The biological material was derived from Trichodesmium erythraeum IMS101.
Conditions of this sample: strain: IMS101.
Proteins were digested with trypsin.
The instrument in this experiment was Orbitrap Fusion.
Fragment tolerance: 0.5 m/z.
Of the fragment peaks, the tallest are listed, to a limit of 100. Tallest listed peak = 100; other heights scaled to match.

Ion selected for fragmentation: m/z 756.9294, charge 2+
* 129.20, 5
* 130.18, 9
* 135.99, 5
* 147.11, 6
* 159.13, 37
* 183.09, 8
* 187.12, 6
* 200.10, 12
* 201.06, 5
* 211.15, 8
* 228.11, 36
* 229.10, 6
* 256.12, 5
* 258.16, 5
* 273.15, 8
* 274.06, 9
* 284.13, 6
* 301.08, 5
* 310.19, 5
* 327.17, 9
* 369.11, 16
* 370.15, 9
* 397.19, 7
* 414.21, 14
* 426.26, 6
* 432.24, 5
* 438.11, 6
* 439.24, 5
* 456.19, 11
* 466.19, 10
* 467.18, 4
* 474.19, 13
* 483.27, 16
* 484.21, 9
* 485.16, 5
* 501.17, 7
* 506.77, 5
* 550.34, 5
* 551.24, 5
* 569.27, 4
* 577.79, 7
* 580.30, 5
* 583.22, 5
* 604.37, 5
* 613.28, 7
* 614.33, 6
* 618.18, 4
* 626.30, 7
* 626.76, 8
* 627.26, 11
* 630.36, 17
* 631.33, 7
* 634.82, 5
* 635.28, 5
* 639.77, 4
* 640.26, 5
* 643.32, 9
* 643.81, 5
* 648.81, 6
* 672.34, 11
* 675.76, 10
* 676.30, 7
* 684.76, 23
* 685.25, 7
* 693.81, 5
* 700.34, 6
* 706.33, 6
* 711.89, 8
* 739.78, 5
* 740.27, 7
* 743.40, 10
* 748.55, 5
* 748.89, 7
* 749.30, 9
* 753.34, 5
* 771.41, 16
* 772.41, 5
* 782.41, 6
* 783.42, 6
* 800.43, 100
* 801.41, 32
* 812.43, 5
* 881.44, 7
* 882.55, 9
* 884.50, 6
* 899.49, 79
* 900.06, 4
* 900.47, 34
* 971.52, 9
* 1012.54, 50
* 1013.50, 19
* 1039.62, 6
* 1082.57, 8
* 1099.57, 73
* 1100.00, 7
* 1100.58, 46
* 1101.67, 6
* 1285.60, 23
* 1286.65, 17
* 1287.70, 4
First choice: LNWSLVGLRPTEK 99%
Modifications: none
Elemental formula: C69H113N19O19
Calculated monoisotopic mass: 1511.8460 Da
Precursor error: -1.2 ppm
Share of listed intensity explained: 57%
Bonds covered: 10 of 12
Species: Trichodesmium erythraeum
Observed mass: 1511.844 Da
Order not fixed by the main ion series: P10-E12
Fragment ions:
147.11  y1
159.13  W immonium
200.10  a2
211.15  b2-NH3
228.11  b2
258.16  y2-H2O
397.19  b3-NH3
414.21  b3
456.19  y4-H2O
474.19  y4
483.27  b4-H2O
501.17  b4
506.77  y9^2
550.34  y10^2
613.28  y5-NH3
614.33  b5
630.36  y5
631.33  y5 iso1
643.32  y11^2
700.34  y12^2
743.40  y6
753.34  b7-NH3
782.41  y7-H2O
800.43  y7
801.41  y7 iso1
881.44  y8-H2O
882.55  y8-NH3
899.49  y8
1012.54  y9
1013.50  y9 iso1
1039.62  b9
1082.57  y10-NH3
1099.57  y10
1285.60  y11
1286.65  y11 iso1